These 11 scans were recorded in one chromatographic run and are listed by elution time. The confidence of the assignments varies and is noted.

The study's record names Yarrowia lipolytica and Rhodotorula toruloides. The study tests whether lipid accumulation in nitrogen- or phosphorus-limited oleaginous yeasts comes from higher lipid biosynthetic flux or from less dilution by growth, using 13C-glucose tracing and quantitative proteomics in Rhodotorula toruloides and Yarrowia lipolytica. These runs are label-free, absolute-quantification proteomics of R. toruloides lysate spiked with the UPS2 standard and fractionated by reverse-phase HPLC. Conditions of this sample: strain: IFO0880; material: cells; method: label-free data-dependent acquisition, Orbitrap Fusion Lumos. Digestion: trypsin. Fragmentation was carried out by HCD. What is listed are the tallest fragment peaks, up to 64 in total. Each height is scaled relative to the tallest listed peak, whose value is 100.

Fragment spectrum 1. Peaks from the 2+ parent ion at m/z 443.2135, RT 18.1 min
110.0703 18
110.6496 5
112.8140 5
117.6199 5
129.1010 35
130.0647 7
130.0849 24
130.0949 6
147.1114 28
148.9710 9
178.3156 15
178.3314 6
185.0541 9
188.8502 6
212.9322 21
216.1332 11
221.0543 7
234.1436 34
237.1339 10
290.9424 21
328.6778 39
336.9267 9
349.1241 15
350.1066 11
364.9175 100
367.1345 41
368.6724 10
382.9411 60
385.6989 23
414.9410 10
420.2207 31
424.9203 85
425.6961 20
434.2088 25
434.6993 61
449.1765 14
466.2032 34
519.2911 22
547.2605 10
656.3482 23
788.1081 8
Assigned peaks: [(434.6993, "parent-NH3++"), (367.1345, "b3"), (328.6778, "y5++"), (129.1010, "y1-H2O"), (466.2032, "b4"), (234.1436, "y2"), (420.2207, "y3"), (147.1114, "y1"), (434.2088, "parent-H2O++"), (130.0849, "y1-NH3"), (385.6989, "y6++"), (656.3482, "y5"), (519.2911, "y4"), (110.0703, "imm H"), (349.1241, "b3-H2O"), (449.1765, "b4-NH3"), (350.1066, "b3-NH3"), (216.1332, "y2-H2O"), (237.1339, "int(HV)")]
Suggested sequence: DNHVWSK
Probability correct: 99%
Also possible: none
PTMs: none; Mass error: -1.8 ppm; Observed mass: 884.412 Da; Residues the ladder does not order: none

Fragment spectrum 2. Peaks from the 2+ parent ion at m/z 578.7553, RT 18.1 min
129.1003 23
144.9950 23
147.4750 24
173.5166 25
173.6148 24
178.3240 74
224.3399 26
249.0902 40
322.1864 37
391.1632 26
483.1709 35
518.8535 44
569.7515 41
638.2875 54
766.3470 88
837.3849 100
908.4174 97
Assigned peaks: [(837.3849, "y7"), (908.4174, "y8"), (766.3470, "y6"), (638.2875, "y5"), (569.7515, "parent-H2O++"), (249.0902, "b2"), (322.1864, "y2"), (391.1632, "b4")]
Suggested sequence: M[Oxidation]TAAQNSDFR
Probability correct: 99%
Also possible: none
PTMs: oxidation on M1; Mass error: -1.6 ppm; Observed mass: 1155.496 Da; Residues the ladder does not order: M1-T2, N6-D8, F9-R10

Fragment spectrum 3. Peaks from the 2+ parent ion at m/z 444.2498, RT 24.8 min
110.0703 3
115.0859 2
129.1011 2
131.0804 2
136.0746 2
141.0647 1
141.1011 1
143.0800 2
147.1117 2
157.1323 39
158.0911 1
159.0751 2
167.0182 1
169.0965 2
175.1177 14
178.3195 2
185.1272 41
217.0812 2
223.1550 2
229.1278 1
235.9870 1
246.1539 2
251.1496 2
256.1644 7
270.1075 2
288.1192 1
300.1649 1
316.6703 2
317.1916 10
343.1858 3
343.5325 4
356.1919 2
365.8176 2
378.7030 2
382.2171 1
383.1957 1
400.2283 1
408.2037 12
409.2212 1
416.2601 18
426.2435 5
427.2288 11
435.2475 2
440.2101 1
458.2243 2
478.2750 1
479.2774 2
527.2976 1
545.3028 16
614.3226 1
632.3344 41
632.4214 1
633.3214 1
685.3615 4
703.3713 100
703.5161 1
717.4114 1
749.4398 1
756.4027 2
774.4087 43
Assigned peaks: [(703.3713, "y7"), (774.4087, "y8"), (632.3344, "y6"), (185.1272, "b2"), (157.1323, "a2"), (416.2601, "y4"), (545.3028, "y5"), (175.1177, "y1"), (317.1916, "y3"), (256.1644, "b3"), (685.3615, "y7-H2O"), (343.1858, "y7-H2O++"), (756.4027, "y8-H2O"), (159.0751, "int(AS)"), (246.1539, "y2"), (435.2475, "parent-H2O++"), (378.7030, "y8-H2O++"), (131.0804, "int(AS-CO)"), (217.0812, "int(SE)"), (143.0800, "int(AA)"), (270.1075, "int(ASE-H2O)"), (316.6703, "y6++"), (115.0859, "int(AA-CO)"), (288.1192, "int(ASE)"), (614.3226, "y6-H2O"), (158.0911, "y1-NH3"), (229.1278, "y2-NH3"), (527.2976, "y5-H2O"), (300.1649, "y3-NH3"), (141.0647, "int(AS-H2O)")]
Suggested sequence: LAASEVAAR
Probability correct: 99%
Also possible: none
PTMs: none; Mass error: -2.5 ppm; Observed mass: 886.485 Da; Residues the ladder does not order: none

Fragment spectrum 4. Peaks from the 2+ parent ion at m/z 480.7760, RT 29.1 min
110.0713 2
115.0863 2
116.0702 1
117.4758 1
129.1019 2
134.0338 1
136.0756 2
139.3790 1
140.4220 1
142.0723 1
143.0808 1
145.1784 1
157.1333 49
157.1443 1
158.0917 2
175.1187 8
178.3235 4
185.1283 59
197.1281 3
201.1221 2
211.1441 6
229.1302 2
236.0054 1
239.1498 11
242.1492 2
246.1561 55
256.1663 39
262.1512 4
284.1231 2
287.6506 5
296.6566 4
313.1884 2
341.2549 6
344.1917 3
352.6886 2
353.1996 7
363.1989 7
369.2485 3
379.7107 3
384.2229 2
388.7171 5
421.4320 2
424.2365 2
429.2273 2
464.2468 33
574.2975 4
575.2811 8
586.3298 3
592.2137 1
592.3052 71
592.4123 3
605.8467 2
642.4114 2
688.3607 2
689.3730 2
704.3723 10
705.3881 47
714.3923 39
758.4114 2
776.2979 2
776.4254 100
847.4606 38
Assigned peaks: [(776.4254, "y7"), (592.3052, "y5"), (185.1283, "b2"), (157.1333, "a2"), (705.3881, "y6"), (256.1663, "b3"), (847.4606, "y8"), (464.2468, "y4"), (175.1187, "y1"), (575.2811, "y5-NH3"), (363.1989, "y3"), (353.1996, "y6++"), (341.2549, "a4"), (287.6506, "y5-H2O++"), (388.7171, "y7++"), (296.6566, "y5++"), (574.2975, "y5-H2O"), (262.1512, "y2"), (379.7107, "y7-H2O++"), (344.1917, "y6-H2O++"), (369.2485, "b4"), (758.4114, "y7-H2O"), (688.3607, "y6-NH3"), (424.2365, "y8++"), (242.1492, "int(LQ)"), (115.0863, "int(AA-CO)"), (384.2229, "int(AALQ)"), (313.1884, "int(ALQ)"), (158.0917, "y1-NH3"), (143.0808, "int(AA)")]
Suggested sequence: LAALQTTSR
Probability correct: 99%
Also possible: none
PTMs: none; Mass error: -2.6 ppm; Observed mass: 959.537 Da; Residues the ladder does not order: none

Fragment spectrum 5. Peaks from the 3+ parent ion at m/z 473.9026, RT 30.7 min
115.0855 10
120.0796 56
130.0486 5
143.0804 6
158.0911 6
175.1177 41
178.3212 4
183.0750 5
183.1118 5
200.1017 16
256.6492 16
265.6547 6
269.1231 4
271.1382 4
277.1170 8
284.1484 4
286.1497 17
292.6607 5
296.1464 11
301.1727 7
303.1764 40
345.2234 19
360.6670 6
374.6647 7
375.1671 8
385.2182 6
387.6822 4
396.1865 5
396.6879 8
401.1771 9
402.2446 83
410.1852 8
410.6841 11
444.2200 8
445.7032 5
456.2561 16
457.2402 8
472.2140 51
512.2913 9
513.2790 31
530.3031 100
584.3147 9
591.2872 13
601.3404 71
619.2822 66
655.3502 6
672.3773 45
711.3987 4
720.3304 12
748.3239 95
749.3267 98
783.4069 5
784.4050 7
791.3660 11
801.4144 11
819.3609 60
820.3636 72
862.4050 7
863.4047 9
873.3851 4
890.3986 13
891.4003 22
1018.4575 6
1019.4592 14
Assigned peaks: [(530.3031, "y4"), (748.3239, "b6"), (402.2446, "y3"), (601.3404, "y5"), (619.2822, "b5"), (819.3609, "b7"), (120.0796, "imm F"), (472.2140, "b4"), (672.3773, "y6"), (175.1177, "y1"), (303.1764, "y2"), (513.2790, "y4-NH3"), (286.1497, "y2-NH3"), (200.1017, "int(AQ)"), (591.2872, "a5"), (890.3986, "b8"), (720.3304, "a6"), (801.4144, "y7"), (791.3660, "a7"), (115.0855, "int(AA-CO)"), (512.2913, "y4-H2O"), (584.3147, "y5-NH3"), (401.1771, "b3"), (410.1852, "b7++"), (444.2200, "a4"), (277.1170, "int(FE)"), (374.6647, "b6++"), (301.1727, "y5++"), (862.4050, "a8"), (1018.4575, "b9"), (158.0911, "y1-NH3"), (143.0804, "int(AA)"), (385.2182, "y3-NH3"), (265.6547, "y4++"), (655.3502, "y6-NH3"), (783.4069, "y7-H2O"), (292.6607, "y5-NH3++"), (445.7032, "b8++"), (271.1382, "int(AAQ)")]
Suggested sequence: DREAFEAAQVQR
Probability correct: 99%
Also possible: none
PTMs: none; Mass error: -3.0 ppm; Source protein: Eukaryotic translation initiation factor 3 subunit A (TIF32, A0A511K8Y7); Organism: Rhodotorula toruloides; Observed mass: 1418.686 Da; Residues the ladder does not order: D1-E3

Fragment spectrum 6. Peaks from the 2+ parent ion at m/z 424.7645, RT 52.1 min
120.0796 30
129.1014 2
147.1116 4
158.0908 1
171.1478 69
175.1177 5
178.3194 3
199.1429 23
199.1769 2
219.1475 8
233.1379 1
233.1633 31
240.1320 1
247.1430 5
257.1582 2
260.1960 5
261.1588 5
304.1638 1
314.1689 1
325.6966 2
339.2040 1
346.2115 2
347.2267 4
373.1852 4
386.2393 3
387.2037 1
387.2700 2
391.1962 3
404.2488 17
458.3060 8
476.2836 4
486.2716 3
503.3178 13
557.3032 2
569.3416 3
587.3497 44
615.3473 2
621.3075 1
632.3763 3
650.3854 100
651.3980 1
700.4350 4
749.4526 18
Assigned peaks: [(650.3854, "y6"), (171.1478, "a2"), (120.0796, "imm F"), (199.1429, "b2"), (749.4526, "y7"), (404.2488, "y4"), (503.3178, "y5"), (219.1475, "int(VF-CO)"), (247.1430, "int(VF)"), (260.1960, "y2"), (147.1116, "y1"), (347.2267, "y3"), (632.3763, "y6-H2O"), (391.1962, "int(FVGS)"), (386.2393, "y4-H2O"), (129.1014, "y1-H2O"), (346.2115, "b3"), (325.6966, "y6++"), (304.1638, "int(FVG)")]
Suggested sequence: VVFVGSLK
Probability correct: 99%
Also possible: none
PTMs: none; Mass error: -2.7 ppm; Observed mass: 847.514 Da; Residues the ladder does not order: none

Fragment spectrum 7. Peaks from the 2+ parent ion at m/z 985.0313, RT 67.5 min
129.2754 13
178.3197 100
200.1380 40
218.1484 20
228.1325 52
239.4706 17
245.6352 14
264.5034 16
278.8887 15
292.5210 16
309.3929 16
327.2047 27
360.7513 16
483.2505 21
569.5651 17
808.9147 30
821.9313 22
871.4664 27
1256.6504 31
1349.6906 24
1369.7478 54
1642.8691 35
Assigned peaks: [(1369.7478, "y12"), (228.1325, "b2"), (200.1380, "a2"), (1642.8691, "y15"), (1256.6504, "y11"), (871.4664, "y16++"), (327.2047, "b3"), (1349.6906, "b12"), (821.9313, "y15++"), (483.2505, "b5-H2O"), (218.1484, "y2")]
Suggested sequence: NIVSSVLEHEQITTTVAK
Probability correct: 90%
Also possible: none
PTMs: none; Mass error: -2.4 ppm; Observed mass: 1968.048 Da; Residues the ladder does not order: N1-I2, S4-V6, E8-I12, T13-V16, A17-K18

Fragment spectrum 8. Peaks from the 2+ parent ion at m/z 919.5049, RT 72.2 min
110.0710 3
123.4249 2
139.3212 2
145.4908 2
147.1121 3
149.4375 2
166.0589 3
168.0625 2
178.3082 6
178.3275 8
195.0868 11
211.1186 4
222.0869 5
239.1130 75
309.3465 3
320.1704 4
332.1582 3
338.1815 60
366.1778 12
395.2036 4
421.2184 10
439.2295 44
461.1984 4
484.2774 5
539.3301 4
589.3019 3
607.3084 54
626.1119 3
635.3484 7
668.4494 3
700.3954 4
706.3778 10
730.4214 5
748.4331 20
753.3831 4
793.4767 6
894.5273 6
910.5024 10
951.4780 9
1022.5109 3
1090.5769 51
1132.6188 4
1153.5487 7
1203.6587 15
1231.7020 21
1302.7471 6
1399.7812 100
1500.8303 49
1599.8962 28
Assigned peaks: [(1399.7812, "y13"), (239.1130, "b2"), (338.1815, "b3"), (607.3084, "y5"), (1090.5769, "y10"), (1500.8303, "y14"), (439.2295, "b4"), (1599.8962, "y15"), (1231.7020, "b12"), (748.4331, "b7"), (1203.6587, "y11"), (421.2184, "b4-H2O"), (910.5024, "parent-H2O++"), (706.3778, "y6"), (635.3484, "b6"), (484.2774, "int(PSSIV)"), (730.4214, "b7-H2O"), (700.3954, "y13++"), (211.1186, "a2"), (320.1704, "b3-H2O"), (589.3019, "y5-H2O"), (110.0710, "imm H"), (332.1582, "int(PSF)"), (147.1121, "y1")]
Suggested sequence: THVTPVLPSSIVPSFEK
Probability correct: 99%
Also possible: none
PTMs: none; Mass error: -1.8 ppm; Source protein: Squalene monooxygenase (FGENESH: predicted gene_4.203, A0A0K3CH94); Organism: Rhodotorula toruloides; Observed mass: 1836.995 Da; Residues the ladder does not order: T1-H2, P5-V6, P8-I11, P13-E16

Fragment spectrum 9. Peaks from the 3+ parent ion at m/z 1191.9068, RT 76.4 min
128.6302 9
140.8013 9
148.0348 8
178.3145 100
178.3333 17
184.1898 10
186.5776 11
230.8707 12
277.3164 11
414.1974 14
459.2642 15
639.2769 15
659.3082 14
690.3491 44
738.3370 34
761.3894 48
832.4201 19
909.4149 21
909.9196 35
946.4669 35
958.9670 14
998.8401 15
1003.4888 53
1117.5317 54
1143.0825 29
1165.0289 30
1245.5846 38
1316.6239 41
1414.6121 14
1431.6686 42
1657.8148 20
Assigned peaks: [(1117.5317, "y14"), (1003.4888, "y13"), (761.3894, "y9"), (690.3491, "y8"), (1431.6686, "y17"), (1316.6239, "y16"), (1245.5846, "y15"), (946.4669, "y12"), (738.3370, "b8-NH3"), (1657.8148, "y19"), (832.4201, "y10"), (459.2642, "y5"), (639.2769, "b7-NH3"), (1414.6121, "y17-NH3"), (414.1974, "b4")]
Suggested sequence: GIDQAGNVSNFNETEQIVLLDAQNGGGAAGSSGGAVR
Probability correct: 90%
Also possible: none
PTMs: none; Mass error: -3.0 ppm; Observed mass: 3572.699 Da; Residues the ladder does not order: G1-Q4, A5-V18, G30-S32, G33-R37

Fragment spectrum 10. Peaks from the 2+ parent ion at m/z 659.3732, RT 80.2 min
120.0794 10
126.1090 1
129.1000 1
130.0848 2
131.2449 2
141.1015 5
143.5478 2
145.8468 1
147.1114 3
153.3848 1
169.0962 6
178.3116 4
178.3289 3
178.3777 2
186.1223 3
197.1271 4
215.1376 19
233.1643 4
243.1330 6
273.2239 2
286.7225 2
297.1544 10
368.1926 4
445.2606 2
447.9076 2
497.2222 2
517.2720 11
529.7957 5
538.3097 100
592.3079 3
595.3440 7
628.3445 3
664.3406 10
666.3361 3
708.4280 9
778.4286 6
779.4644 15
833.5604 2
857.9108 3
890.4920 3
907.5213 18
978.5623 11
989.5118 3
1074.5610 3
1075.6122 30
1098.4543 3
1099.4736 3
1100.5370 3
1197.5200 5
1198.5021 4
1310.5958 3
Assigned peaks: [(538.3097, "y10++"), (1075.6122, "y10"), (215.1376, "a2"), (907.5213, "y8"), (779.4644, "y7"), (978.5623, "y9"), (120.0794, "imm F"), (297.1544, "int(PAQ)"), (708.4280, "y6"), (595.3440, "y5"), (169.0962, "int(PA)"), (243.1330, "b2"), (529.7957, "y10-NH3++"), (141.1015, "int(PA-CO)"), (368.1926, "int(PAQA)"), (147.1114, "y1"), (628.3445, "int(PAQALF)"), (890.4920, "y8-NH3"), (592.3079, "b6-H2O"), (445.2606, "y8-H2O++"), (130.0848, "y1-NH3")]
Suggested sequence: ELPAQALFTSIK
Probability correct: 99%
Also possible: none
PTMs: none; Mass error: -1.6 ppm; Observed mass: 1316.732 Da; Residues the ladder does not order: E1-L2, F8-I11

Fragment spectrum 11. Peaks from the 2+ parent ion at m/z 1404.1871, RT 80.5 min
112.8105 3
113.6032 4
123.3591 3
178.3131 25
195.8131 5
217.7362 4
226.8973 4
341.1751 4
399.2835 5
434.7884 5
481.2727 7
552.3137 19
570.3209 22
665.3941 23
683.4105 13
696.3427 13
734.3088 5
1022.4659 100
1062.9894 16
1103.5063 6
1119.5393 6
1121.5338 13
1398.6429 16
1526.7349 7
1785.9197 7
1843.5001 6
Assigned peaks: [(1022.4659, "y9"), (665.3941, "b8-H2O"), (570.3209, "b7"), (552.3137, "b7-H2O"), (1062.9894, "y20++"), (1398.6429, "y13"), (683.4105, "b8"), (696.3427, "y5"), (1121.5338, "y10"), (481.2727, "b6-H2O"), (1785.9197, "b19"), (1119.5393, "y21++"), (1103.5063, "y10-H2O")]
Suggested sequence: GGATVLALPSQASQQGGYVPGGDWTFSR
Probability correct: 60%
Also possible: none
Observed mass: 2806.360 Da